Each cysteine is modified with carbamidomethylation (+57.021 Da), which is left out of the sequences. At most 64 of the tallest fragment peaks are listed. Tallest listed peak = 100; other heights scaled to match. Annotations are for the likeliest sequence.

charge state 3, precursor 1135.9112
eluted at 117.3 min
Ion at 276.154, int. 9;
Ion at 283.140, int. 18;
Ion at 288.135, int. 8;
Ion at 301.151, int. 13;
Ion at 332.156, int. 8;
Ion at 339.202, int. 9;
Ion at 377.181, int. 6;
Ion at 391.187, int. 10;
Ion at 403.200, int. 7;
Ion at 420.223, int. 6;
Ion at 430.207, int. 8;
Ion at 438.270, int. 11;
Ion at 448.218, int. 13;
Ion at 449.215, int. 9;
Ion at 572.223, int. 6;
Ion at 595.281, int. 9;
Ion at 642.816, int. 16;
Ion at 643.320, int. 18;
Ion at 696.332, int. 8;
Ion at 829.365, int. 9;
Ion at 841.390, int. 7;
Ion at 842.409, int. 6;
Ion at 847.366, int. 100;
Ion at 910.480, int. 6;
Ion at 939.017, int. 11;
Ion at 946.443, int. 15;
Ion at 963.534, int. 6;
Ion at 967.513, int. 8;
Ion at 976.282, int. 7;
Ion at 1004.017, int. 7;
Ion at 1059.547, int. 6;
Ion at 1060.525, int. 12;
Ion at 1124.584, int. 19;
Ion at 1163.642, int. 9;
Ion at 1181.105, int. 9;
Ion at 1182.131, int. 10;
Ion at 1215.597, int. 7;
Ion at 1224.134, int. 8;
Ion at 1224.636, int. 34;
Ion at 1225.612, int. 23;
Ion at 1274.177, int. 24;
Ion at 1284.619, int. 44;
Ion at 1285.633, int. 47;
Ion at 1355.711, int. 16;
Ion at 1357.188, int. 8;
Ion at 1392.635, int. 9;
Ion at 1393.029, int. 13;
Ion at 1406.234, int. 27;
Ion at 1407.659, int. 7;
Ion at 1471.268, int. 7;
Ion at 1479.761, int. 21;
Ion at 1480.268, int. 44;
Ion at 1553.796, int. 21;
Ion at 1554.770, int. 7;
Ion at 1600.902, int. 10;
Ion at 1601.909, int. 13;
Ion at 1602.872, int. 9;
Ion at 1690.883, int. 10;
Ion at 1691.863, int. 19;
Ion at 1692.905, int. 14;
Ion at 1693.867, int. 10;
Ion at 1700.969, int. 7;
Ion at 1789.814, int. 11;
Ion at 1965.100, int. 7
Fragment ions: 276.154 (y2 +EK), 391.187 (y3 +D), 847.366 (y7), 946.443 (y8 +V), 1059.547 (y9 +L), 1285.633 (y11 +PQ[+0.9840]), 643.320 (y11²⁺), 1691.863 (y15), 910.480 (y16²⁺ +K), 939.017 (y17²⁺ +G), 1124.584 (y20²⁺ +NQE), 1181.105 (y21²⁺ +L), 1224.636 (y22²⁺ +S), 1274.177 (y23²⁺ +V), 1355.711 (y24²⁺ +Y), 1406.234 (y25²⁺ +T), 1479.761 (y26²⁺ +F), 301.151 (b4), 448.218 (b5 +F), 595.281 (b6 +F), 696.332 (b7 +T), 829.365 (y7-H2O), 1471.268 (y26-NH3²⁺), 283.140 (b4-H2O), 430.207 (b5-H2O), 841.390 (b8-H2O), 420.223 (a5), 377.181 (ASAF internal), 572.223 (PETED internal), 1480.268 (y26²⁺ 13C)
Peptide: AASAFFTYVSLNQEGKPLPVPQ[+0.9840]LVPETEDEK (leaning); else AASAFFTYVSLN[+0.9840]QEGKPLPVPQLVPETEDEK (doubtful)
Organism: Cricetulus griseus
Precursor neutral mass: 3404.712 Da

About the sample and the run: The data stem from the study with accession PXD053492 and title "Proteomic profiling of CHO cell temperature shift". This sample is of Cricetulus griseus origin. Recorded for this sample: strain: CHO-K1 (monoclonal antibody producing); material: cells; medium: SFM-II; treatment: 37 °C (no shift). Digestion: trypsin. Acquired on Orbitrap Eclipse with HCD.